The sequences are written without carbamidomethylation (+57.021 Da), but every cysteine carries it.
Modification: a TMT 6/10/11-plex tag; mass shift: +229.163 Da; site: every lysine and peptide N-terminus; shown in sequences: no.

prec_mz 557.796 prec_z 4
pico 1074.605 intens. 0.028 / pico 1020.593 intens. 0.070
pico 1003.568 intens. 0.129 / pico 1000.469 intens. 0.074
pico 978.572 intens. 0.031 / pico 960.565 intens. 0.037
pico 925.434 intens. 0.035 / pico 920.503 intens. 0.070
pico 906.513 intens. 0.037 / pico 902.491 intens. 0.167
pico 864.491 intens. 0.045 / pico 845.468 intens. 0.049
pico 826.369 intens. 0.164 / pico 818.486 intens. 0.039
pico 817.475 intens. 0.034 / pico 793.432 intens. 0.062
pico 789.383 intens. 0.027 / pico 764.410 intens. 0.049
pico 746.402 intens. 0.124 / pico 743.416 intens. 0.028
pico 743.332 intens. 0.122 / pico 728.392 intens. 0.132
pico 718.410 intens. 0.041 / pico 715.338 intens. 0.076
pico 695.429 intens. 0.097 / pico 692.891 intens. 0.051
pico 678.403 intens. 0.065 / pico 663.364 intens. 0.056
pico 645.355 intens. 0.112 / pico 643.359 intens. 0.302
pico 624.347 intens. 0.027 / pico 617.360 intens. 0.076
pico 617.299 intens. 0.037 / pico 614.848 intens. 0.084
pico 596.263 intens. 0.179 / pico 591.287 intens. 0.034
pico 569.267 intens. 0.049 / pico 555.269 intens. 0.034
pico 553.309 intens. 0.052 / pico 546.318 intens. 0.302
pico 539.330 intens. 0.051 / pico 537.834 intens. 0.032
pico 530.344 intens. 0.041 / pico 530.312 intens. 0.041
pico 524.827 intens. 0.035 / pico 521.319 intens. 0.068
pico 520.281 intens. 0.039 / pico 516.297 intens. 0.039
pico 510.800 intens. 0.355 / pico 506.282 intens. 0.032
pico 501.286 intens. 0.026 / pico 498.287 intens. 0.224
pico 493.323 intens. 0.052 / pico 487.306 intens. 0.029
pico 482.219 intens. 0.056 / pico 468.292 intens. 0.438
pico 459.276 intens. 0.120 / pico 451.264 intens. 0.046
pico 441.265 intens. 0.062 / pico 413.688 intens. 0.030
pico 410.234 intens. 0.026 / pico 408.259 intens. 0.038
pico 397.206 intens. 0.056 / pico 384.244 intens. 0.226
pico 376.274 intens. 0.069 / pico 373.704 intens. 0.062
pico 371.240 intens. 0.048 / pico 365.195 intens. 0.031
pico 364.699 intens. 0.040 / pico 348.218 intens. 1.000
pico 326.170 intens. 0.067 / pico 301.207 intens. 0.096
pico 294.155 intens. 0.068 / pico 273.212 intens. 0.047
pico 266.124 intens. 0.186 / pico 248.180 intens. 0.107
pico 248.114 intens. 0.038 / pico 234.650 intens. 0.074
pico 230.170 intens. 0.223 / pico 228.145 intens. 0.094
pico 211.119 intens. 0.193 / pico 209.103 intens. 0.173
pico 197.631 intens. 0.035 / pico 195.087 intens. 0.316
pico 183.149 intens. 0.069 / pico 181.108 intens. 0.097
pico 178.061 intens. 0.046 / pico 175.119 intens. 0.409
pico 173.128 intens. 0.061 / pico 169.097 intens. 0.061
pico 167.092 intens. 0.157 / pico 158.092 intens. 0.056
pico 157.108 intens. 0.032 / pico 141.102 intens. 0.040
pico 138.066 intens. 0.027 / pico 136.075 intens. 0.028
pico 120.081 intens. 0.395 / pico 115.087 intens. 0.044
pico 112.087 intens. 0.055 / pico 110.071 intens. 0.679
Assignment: AT[+79.9663]GGFTVGHAPLDARPPVR
Match probability: 99%
Formula: C93[13C]4H156N28[15N]O29P
Calculated mass: 2227.1466 Da
Backbone bonds with an ion: 14 of 18
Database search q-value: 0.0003
Precursor neutral mass: 2227.155 Da
Order not shown by the fragments: P11-D13, A14-R15, P17-V18
Matched peaks:
- imm H, 110.071
- imm R-17, 112.087
- imm F, 120.081
- internal AP-28, 141.102
- y1-18, 157.108
- y1-17, 158.092
- internal GH-28, 167.092
- internal AP, 169.097
- y1, 175.119
- internal HA-28, 181.108
- internal GH, 195.087
- internal HA, 209.103
- internal AR, 228.145
- tag ion, 230.170
- y4(2+), 234.650
- internal GHA, 266.124
- a1, 273.212
- internal VGH, 294.155
- b1, 301.207
- internal PLD, 326.170
- y6(2+), 348.218
- internal VGHA, 365.195
- y3, 371.240
- b2-98, 384.244
- internal APLD, 397.206
- y11(3+), 410.234
- b3-98, 441.265
- y4-17, 451.264
- y4, 468.292
- b2, 482.219
- b4-98, 498.287
- y9(2+), 510.800
- b9-98(2+), 520.281
- y10(2+), 546.318
- internal PLDAR, 553.309
- b9(2+), 569.267
- b4, 596.263
- y11(2+), 614.848
- y12(2+), 643.359
- b5-98, 645.355
- y6-17, 678.403
- y13(2+), 692.891
- y6, 695.429
- a5, 715.338
- b5, 743.332
- y14(2+), 743.416
- b6-98, 746.402
- y7-17, 793.432
- b6-18, 826.369
- y16(2+), 845.468
- b8-98, 902.491
- y8-17, 906.513
- b7-18, 925.434
- b8, 1000.469
- y9-17, 1003.568
- y9, 1020.593
- y10-17, 1074.605

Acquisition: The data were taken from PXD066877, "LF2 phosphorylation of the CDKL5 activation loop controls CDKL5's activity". The origin of the sample is Chlamydomonas reinhardtii. Sample conditions: method: TMT 6-plex, Q Exactive Plus. Digestion of the proteins employed trypsin. Fragmentation technique: HCD.